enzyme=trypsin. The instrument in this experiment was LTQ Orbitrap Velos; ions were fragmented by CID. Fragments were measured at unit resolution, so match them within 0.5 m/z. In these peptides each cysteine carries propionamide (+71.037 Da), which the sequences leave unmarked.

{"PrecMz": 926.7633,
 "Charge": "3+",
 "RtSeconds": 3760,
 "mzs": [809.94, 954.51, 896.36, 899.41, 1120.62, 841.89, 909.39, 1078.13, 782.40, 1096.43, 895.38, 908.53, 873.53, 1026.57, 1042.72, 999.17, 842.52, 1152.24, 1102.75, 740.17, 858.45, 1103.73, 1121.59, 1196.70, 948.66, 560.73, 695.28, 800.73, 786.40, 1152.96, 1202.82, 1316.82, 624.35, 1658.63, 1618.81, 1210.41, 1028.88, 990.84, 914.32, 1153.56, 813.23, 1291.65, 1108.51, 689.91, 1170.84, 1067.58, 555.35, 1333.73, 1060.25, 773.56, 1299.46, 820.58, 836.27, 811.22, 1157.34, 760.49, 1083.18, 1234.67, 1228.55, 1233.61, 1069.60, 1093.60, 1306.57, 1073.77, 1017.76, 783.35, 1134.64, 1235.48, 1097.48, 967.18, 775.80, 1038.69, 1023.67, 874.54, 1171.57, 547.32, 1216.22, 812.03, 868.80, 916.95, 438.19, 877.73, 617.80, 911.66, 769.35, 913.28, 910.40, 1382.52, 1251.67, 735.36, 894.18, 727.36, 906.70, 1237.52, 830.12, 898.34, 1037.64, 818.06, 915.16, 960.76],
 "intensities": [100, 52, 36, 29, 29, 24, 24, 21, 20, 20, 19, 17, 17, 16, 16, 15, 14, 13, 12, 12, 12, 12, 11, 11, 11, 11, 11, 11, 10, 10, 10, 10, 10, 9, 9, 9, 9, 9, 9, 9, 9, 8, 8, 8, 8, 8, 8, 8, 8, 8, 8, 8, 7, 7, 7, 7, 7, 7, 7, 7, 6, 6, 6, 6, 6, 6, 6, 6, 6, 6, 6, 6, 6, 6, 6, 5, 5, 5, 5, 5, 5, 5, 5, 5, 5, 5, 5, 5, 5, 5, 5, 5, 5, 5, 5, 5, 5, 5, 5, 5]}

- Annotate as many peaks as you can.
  [(438.19, "y3"), (560.73, "y9++"), (624.35, "y4"), (689.91, "y12++"), (695.28, "y5"), (727.36, "b6"), (775.80, "y14++"), (782.40, "y6"), (783.35, "y6 M+1"), (895.38, "y7"), (899.41, "a8"), (909.39, "b8-H2O"), (910.40, "b8-H2O M+1"), (990.84, "y18++"), (999.17, "b19++"), (1023.67, "y8"), (1026.57, "y19++"), (1042.72, "b20++"), (1078.13, "b21++"), (1083.18, "y20++"), (1120.62, "y9"), (1121.59, "y9 M+1"), (1170.84, "b22++"), (1210.41, "b11-H2O"), (1228.55, "b11"), (1234.67, "y10"), (1235.48, "y10 M+1"), (1291.65, "y11"), (1299.46, "b12"), (1316.82, "b24++"), (1658.63, "b16")]

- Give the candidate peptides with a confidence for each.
  MSTYMLAEETAATSGNPQLSAWQYK
ID confidence: very high, 99%

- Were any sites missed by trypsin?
  None.

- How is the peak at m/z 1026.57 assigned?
  The ion at m/z 1026.57 is y19++, corresponding to the last 19 residues (AEETAATSGNPQLSAWQYK), charge 2+.